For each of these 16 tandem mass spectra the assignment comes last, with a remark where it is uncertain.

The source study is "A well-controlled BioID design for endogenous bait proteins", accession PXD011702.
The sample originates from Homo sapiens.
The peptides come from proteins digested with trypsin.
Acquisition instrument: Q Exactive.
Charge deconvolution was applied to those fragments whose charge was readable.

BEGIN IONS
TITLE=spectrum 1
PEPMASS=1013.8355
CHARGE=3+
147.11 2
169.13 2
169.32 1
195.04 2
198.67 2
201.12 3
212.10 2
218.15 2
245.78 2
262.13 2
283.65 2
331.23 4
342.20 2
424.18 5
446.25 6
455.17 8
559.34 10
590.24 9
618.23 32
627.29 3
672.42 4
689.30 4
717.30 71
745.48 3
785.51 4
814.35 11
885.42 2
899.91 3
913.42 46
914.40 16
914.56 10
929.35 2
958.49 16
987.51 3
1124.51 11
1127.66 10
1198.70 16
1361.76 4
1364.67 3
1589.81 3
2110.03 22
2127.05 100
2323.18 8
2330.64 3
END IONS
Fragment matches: 147.11 (y1), 218.15 (y2), 331.23 (y3), 446.25 (y4), 559.34 (y5), 672.42 (y6), 785.51 (y7), 914.56 (y8), 1127.66 (y10), 1198.70 (y11), 1361.76 (y12), 958.49 (y17++), 2127.05 (y20), 2323.18 (y22), 455.17 (b4), 618.23 (b5), 717.30 (b6), 814.35 (b7), 913.42 (b8), 1124.51 (b11), 201.12 (y2-NH3), 2110.03 (y20-NH3), 689.30 (a6), 885.42 (a8), 212.10 (PGG internal), 342.20 (VEL internal), 424.18 (PGGPN(deam) internal)
Peptide candidates:
1. MADHYVPVPGGPN(deam)NNNYANVELILDIAK, probability 25%
2. MADHYVPVPGGPNN(deam)NNYANVELILDIAK, probability 25%
3. MADHYVPVPGGPNNNN(deam)YANVELILDIAK, probability 25%
4. MADHYVPVPGGPNNN(deam)NYANVELILDIAK, probability 25%

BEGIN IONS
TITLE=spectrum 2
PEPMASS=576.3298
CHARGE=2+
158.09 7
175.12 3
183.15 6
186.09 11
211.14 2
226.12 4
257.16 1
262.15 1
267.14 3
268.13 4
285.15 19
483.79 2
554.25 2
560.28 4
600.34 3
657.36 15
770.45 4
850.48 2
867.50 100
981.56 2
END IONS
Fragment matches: 175.12 (y1), 770.45 (y6), 867.50 (y7), 483.79 (y8++), 186.09 (b2), 285.15 (b3), 850.48 (y7-NH3), 267.14 (b3-H2O), 268.13 (b3-NH3), 158.09 (a2), 257.16 (a3), 183.15 (PI-CO internal), 211.14 (PI internal)
Peptide candidates:
1. ANVPPIQEKR, probability 85%

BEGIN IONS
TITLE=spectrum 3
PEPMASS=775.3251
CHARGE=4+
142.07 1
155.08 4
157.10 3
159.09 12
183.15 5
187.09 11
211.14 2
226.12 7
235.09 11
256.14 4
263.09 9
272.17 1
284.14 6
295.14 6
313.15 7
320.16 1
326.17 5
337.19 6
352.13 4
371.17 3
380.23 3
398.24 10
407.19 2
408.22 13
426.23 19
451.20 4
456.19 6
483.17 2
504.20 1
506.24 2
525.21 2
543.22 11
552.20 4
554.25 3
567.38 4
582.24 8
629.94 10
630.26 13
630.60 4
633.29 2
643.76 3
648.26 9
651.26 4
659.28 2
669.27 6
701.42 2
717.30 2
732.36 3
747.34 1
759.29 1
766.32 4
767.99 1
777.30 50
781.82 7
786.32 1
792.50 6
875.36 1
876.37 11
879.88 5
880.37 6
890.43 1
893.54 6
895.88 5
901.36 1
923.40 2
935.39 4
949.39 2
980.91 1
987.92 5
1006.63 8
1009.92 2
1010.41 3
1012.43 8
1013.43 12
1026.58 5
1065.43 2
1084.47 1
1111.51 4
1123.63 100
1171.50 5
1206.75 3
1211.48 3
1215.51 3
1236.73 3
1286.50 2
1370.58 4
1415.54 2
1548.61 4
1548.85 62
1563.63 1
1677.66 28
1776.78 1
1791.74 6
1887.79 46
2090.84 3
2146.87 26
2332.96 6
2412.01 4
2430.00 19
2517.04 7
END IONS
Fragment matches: 272.17 (y2), 777.30 (y4), 876.37 (y5), 1013.43 (y6), 1084.47 (y7), 1171.50 (y8), 643.76 (y9++), 1415.54 (y10), 781.82 (y11++), 1677.66 (y12), 895.88 (y13++), 1887.79 (y14), 629.94 (y14+++), 987.92 (y15++), 2146.87 (y17), 2332.96 (y18), 2430.00 (y19), 1215.51 (y19++), 2517.04 (y20), 263.09 (b2), 483.17 (b4), 582.24 (b5), 669.27 (b6), 766.32 (b7), 1211.48 (b11), 759.29 (y4-H2O), 935.39 (y14-H2O++), 1065.43 (y17-NH3++), 2412.01 (y19-H2O), 651.26 (b6-H2O), 235.09 (a2), 554.25 (a5), 157.10 (GV internal), 183.15 (PI-CO internal), 211.14 (PI internal), 256.14 (PW-CO internal), 284.14 (PW internal), 320.16 (YGV internal), 326.17 (PID internal), 352.13 (MYG internal), 371.17 (SPW internal), 407.19 (YGVS internal), 451.20 (MYGV internal), 456.19 (PWGD internal), 543.22 (PWGDS internal), 159.09 (Imm-W)
Peptide candidates:
1. MMYGVSPWGDSPIDFEDSAHVPC(gsh)PR, probability 85%

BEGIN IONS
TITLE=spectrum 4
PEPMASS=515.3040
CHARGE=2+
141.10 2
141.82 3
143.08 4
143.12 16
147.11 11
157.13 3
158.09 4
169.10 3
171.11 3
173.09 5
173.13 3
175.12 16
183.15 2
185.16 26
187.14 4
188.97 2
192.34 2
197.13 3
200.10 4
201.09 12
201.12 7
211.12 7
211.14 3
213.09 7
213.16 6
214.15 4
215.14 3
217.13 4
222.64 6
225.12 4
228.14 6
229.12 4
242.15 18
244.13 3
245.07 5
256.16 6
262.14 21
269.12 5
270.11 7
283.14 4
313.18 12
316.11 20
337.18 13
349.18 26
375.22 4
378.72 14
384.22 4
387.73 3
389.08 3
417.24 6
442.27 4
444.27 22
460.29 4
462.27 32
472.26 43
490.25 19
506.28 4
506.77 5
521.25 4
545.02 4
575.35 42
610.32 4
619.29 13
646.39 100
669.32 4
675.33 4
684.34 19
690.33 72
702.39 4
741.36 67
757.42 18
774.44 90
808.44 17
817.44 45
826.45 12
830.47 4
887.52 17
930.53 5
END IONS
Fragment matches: 175.12 (y1), 349.18 (y3), 462.27 (y4), 575.35 (y5), 646.39 (y6), 774.44 (y7), 387.73 (y7++), 887.52 (y8), 444.27 (y8++), 143.08 (b2), 256.16 (b3), 384.22 (b4), 158.09 (y1-NH3), 757.42 (y7-NH3), 378.72 (y7-H2O++), 313.18 (AIQ internal)
Peptide candidates:
1. AAIQALLSSR, probability 99%

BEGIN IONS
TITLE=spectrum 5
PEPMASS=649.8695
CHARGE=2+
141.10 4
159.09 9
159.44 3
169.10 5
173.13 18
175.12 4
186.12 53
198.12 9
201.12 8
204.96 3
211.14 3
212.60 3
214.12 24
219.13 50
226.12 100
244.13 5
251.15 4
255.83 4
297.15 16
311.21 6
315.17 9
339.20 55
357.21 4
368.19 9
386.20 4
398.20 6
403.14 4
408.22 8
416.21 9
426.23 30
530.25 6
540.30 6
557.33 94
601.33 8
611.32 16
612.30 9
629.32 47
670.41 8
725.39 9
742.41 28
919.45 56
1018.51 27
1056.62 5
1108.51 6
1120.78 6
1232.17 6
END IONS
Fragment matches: 219.13 (y2), 557.33 (y5), 670.41 (y6), 214.12 (b2), 315.17 (b3), 386.20 (b4), 530.25 (b6), 629.32 (b7), 742.41 (b8), 201.12 (y2-H2O), 540.30 (y5-NH3), 297.15 (b3-H2O), 368.19 (b4-H2O), 611.32 (b7-H2O), 612.30 (b7-NH3), 186.12 (a2), 601.33 (a7), 198.12 (PQ-CO internal), 211.14 (IP internal), 226.12 (PQ internal), 244.13 (SGV internal), 339.20 (IPQ internal), 357.21 (SGVI internal), 426.23 (PQIS internal)
Peptide candidates:
1. NVTASGVIPQISL, probability 99%

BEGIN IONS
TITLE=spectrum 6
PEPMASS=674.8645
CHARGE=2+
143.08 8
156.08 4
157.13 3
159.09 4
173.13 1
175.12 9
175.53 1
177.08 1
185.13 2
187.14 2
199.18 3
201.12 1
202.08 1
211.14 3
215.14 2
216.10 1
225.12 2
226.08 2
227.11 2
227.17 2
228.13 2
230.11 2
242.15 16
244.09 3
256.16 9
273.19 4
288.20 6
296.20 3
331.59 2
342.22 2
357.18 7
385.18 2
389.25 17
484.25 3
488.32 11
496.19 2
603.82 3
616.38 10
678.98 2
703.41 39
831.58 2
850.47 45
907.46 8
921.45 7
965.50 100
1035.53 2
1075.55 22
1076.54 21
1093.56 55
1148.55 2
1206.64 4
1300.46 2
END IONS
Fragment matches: 175.12 (y1), 288.20 (y2), 389.25 (y3), 488.32 (y4), 616.38 (y5), 703.41 (y6), 850.47 (y7), 965.50 (y8), 1093.56 (y9), 1206.64 (y10), 603.82 (y10++), 143.08 (b2), 256.16 (b3), 1075.55 (y9-H2O), 1076.54 (y9-NH3), 157.13 (AL-CO internal), 173.13 (VT-CO internal), 185.13 (AL internal), 187.14 (TL-CO internal), 201.12 (VT internal), 215.14 (TL internal), 216.10 (SQ internal), 228.13 (QV internal), 242.15 (LQ internal), 244.09 (QD internal), 357.18 (LQD internal)
Peptide candidates:
1. AALQDFSQVTLR, probability 99%

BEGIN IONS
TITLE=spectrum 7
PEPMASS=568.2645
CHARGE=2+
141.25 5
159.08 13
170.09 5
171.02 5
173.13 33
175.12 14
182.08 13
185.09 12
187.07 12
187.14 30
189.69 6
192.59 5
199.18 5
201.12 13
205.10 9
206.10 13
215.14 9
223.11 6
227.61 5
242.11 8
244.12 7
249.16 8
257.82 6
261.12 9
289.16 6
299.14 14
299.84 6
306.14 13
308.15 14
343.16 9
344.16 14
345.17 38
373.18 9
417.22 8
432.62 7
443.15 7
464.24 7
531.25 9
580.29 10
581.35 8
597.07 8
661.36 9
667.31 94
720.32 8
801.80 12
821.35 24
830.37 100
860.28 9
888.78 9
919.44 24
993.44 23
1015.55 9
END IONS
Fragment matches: 175.12 (y1), 289.16 (y2), 417.22 (y3), 580.29 (y4), 667.31 (y5), 830.37 (y6), 993.44 (y7), 306.14 (b3)
Peptide candidates:
1. AAYYSYQNR, probability 99%

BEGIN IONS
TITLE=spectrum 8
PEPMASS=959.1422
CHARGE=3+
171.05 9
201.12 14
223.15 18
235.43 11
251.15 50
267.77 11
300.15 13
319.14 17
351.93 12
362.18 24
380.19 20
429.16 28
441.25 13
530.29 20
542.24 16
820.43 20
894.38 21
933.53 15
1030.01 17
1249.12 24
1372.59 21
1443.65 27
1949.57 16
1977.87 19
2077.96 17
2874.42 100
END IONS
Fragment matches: 319.14 (y2), 894.38 (y6), 1372.59 (y10), 1443.65 (y11), 251.15 (b2), 380.19 (b3), 820.43 (b7), 933.53 (b8), 362.18 (b3-H2O), 530.29 (b10-H2O++), 223.15 (a2), 201.12 (LS internal), 300.15 (GLE internal), 441.25 (PIMV internal)
Peptide candidates:
1. HLEPIMVLSGLELATTFEHFYQHY, probability 90%

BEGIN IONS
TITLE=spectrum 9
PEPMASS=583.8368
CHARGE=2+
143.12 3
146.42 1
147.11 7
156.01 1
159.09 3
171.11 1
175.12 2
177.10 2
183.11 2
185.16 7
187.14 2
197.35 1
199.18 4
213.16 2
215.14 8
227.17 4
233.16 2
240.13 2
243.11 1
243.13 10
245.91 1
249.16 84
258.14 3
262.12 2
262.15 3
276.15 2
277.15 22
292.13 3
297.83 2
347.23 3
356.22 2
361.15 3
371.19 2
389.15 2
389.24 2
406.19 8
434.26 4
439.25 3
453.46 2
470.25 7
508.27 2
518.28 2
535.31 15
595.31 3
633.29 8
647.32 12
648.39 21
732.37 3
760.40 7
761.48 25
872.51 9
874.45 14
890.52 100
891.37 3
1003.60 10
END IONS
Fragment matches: 147.11 (y1), 347.23 (y3), 434.26 (y4), 535.31 (y5), 648.39 (y6), 761.48 (y7), 890.52 (y8), 1003.60 (y9), 277.15 (b2), 406.19 (b3), 518.28 (y5-NH3), 872.51 (y8-H2O), 249.16 (a2), 187.14 (IT-CO internal), 199.18 (II-CO internal), 215.14 (IT internal), 227.17 (II internal), 243.13 (IE internal), 356.22 (IEI internal)
Peptide candidates:
1. YIEIITSSIK, probability 99%

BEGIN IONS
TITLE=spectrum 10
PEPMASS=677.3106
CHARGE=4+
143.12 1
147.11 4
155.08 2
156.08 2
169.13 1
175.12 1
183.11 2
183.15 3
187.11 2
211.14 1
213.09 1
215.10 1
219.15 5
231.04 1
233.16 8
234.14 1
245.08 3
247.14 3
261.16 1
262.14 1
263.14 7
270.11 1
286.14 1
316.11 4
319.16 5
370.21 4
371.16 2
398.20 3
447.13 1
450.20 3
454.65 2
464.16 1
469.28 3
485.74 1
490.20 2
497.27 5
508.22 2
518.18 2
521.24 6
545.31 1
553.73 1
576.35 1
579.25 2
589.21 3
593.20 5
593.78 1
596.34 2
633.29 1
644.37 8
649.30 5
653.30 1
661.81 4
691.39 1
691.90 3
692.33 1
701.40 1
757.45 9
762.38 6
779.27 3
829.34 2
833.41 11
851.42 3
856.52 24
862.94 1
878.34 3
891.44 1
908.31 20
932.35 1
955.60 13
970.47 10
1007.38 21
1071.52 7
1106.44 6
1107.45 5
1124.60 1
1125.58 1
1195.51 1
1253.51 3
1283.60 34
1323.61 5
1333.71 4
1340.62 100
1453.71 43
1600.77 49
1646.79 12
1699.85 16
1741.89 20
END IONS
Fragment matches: 147.11 (y1), 262.14 (y2), 319.16 (y3), 450.20 (y4), 521.24 (y5), 649.30 (y6), 762.38 (y7), 833.41 (y8), 970.47 (y9), 485.74 (y9++), 1071.52 (y10), 593.78 (y11++), 1283.60 (y12), 1340.62 (y13), 1453.71 (y14), 1600.77 (y15), 1699.85 (y16), 593.20 (b3), 908.31 (b6), 1007.38 (b7), 1106.44 (b8), 1253.51 (b9), 633.29 (y12-H2O++), 1323.61 (y13-NH3), 661.81 (y13-H2O++), 891.44 (y17-NH3++), 155.08 (GP internal), 187.11 (DV-CO internal), 213.09 (PD internal), 215.10 (DV internal), 219.15 (VF-CO internal), 233.16 (FI-CO internal), 245.08 (ED internal), 247.14 (VF internal), 261.16 (FI internal), 270.11 (GPD internal), 316.11 (AED internal), 371.16 (GPDT internal)
Peptide candidates:
1. C(gsh)LAAEDVVFIGPDTHAIQAMGDK, probability 85%

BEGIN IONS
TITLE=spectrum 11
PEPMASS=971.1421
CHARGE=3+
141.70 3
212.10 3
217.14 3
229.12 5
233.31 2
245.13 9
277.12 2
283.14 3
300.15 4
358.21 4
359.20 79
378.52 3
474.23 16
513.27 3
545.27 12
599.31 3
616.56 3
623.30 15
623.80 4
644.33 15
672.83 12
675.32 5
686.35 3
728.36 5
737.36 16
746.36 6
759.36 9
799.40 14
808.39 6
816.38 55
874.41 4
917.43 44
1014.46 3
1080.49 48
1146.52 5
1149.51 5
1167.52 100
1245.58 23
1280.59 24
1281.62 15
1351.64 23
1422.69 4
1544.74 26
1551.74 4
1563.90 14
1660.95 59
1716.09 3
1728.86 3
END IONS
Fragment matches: 359.20 (y3), 474.23 (y4), 545.27 (y5), 644.33 (y6), 759.36 (y7), 816.38 (y8), 917.43 (y9), 1080.49 (y10), 1167.52 (y11), 1280.59 (y12), 1351.64 (y13), 1422.69 (y14), 1551.74 (y15), 245.13 (b2), 358.21 (b3), 1149.51 (y11-H2O), 217.14 (a2), 229.12 (VE internal), 300.15 (VEA internal)
Peptide candidates:
1. MLLGM(ox)EAAGSAGGVVEAAISYTGDVADPSR, probability 90%

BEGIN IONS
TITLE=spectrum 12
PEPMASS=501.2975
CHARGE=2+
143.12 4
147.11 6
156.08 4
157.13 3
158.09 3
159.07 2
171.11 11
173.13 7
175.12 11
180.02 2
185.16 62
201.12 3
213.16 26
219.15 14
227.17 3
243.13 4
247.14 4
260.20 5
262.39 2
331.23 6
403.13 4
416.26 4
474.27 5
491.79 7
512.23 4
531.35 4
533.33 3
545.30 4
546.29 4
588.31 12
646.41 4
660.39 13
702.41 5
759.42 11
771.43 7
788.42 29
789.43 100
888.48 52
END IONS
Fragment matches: 147.11 (y1), 260.20 (y2), 331.23 (y3), 531.35 (y5), 660.39 (y6), 789.43 (y7), 213.16 (b2), 201.12 (y4-NH3++), 771.43 (y7-H2O), 185.16 (a2), 159.07 (SA internal), 243.13 (EL internal)
Peptide candidates:
1. IVEELSALK, probability 99%

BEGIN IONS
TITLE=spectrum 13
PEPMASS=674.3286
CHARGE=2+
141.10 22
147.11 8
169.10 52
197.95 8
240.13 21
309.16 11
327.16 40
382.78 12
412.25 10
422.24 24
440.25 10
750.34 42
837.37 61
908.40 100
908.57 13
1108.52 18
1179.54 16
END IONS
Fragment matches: 147.11 (y1), 750.34 (y8), 837.37 (y9), 908.40 (y10), 1108.52 (y12), 1179.54 (y13), 169.10 (b2), 240.13 (b3), 327.16 (b4), 440.25 (b5), 309.16 (b4-H2O), 422.24 (b5-H2O), 141.10 (a2)
Peptide candidates:
1. PAASIASGGSNSSNK, probability 99%

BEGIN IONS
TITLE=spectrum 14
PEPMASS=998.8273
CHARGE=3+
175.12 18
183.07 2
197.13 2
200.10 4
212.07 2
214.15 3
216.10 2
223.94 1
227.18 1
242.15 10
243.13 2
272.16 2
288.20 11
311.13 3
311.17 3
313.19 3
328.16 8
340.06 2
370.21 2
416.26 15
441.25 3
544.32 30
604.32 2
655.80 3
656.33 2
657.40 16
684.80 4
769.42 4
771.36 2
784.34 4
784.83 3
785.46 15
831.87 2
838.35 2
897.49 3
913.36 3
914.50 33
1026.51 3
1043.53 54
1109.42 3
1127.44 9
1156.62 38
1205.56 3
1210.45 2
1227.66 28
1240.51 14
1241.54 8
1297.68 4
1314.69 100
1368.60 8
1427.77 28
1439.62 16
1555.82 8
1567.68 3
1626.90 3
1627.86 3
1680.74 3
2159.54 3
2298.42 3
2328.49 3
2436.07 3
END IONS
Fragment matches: 175.12 (y1), 288.20 (y2), 416.26 (y3), 544.32 (y4), 657.40 (y5), 785.46 (y6), 914.50 (y7), 1043.53 (y8), 1156.62 (y9), 1227.66 (y10), 1314.69 (y11), 1427.77 (y12), 1555.82 (y13), 1626.90 (y14), 1127.44 (b7), 1240.51 (b8), 1368.60 (b9), 1439.62 (b10), 1567.68 (b11), 1680.74 (b12), 897.49 (y7-NH3), 1026.51 (y8-NH3), 1297.68 (y11-NH3), 769.42 (y13-H2O++), 1109.42 (b7-H2O), 200.10 (QA internal), 214.15 (QL-CO internal), 216.10 (SQ internal), 242.15 (QL internal), 243.13 (LE internal), 272.16 (ISA internal), 313.19 (IQA internal), 328.16 (QAQ internal), 370.21 (QIQ internal), 441.25 (QIQA internal)
Peptide candidates:
1. YC(gsh)VQLSQIQAQISALEEQLQQIR, probability 85%

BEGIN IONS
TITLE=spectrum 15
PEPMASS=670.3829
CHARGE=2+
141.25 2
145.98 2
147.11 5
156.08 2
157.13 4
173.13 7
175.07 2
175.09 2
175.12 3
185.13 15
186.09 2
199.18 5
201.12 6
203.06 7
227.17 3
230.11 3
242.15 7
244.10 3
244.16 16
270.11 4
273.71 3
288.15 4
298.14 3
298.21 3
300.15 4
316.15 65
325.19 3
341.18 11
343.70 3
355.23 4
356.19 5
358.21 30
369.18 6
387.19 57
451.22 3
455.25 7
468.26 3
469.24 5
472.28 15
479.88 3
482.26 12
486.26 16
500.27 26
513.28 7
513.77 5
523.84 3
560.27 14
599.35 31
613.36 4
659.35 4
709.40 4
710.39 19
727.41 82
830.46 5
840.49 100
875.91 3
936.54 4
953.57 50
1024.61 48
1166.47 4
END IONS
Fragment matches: nothing assigned
Peptide candidates: none found

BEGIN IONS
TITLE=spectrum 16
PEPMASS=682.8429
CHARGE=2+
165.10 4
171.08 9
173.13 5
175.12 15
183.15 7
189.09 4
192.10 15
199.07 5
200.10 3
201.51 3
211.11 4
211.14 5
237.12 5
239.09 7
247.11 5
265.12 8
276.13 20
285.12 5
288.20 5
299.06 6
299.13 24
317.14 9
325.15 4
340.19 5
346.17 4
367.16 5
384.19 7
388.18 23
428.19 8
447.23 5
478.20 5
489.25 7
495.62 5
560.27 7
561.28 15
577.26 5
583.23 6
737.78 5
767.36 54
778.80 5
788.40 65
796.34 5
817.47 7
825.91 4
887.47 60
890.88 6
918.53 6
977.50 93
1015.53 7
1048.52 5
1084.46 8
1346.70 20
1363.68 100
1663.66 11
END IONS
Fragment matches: 428.19 (y4), 767.36 (y7), 384.19 (y7++), 977.50 (y9), 489.25 (y9++), 189.09 (b2), 317.14 (b3), 388.18 (b4), 171.08 (b2-H2O), 299.13 (b3-H2O), 340.19 (LPE internal)
Peptide candidates:
1. STQAPLPEISNAH, probability 75%